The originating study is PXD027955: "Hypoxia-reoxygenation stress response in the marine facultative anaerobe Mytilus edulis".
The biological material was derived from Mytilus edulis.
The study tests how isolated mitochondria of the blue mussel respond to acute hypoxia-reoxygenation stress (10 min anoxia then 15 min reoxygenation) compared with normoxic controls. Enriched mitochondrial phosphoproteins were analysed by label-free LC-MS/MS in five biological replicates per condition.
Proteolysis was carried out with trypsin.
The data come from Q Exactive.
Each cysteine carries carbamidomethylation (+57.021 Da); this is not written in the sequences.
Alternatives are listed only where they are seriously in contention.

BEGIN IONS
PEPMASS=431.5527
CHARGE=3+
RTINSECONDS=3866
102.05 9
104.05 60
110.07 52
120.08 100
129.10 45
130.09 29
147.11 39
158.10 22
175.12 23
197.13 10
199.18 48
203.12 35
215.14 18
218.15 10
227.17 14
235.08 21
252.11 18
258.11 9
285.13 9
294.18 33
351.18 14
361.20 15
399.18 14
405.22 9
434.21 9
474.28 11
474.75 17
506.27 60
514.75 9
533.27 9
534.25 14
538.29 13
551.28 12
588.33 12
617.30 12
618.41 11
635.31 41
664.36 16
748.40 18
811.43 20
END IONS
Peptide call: MVNHFIQEFK [near certain]
PTMs: none
Monoisotopic mass: 1291.6383 Da
Bond coverage: 6 of 9
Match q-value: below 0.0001
Observed mass: 1291.636 Da
Residues whose order the peaks leave open: M1-N3, Q7-E8
Fragment matches: 102.05 -> imm E, 104.05 -> imm M, 110.07 -> imm H, 120.08 -> imm F, 129.10 -> y1-H2O, 130.09 -> y1-NH3, 147.11 -> y1, 203.12 -> a2, 252.11 -> NH internal, 258.11 -> QE internal, 285.13 -> HF internal, 294.18 -> y2, 351.18 -> VNH internal, 399.18 -> NHF internal, 474.75 -> y7^2+, 533.27 -> y4-H2O, 534.25 -> y4-NH3, 551.28 -> y4, 664.36 -> y5, 811.43 -> y6